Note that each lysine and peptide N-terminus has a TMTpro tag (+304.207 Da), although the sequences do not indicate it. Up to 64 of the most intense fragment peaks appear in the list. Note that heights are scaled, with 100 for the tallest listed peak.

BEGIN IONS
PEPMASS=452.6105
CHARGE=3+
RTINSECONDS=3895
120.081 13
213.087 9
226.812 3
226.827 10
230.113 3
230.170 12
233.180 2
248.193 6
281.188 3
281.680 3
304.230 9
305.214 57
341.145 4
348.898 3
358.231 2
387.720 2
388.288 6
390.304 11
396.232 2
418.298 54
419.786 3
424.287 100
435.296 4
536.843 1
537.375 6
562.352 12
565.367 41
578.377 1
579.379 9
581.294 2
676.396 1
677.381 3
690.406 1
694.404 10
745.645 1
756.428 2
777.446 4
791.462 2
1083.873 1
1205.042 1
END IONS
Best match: LEFPGGK [65%]
Ion assignments: 305.21: intact tag; 418.30: b1; 565.37: y3; 120.08: Imm-F; 390.30: a1; 694.40: b3; 791.46: b4; 676.40: b3-H2O

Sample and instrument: Proteins were subjected to digestion with trypsin. Data acquired on Orbitrap Fusion Lumos.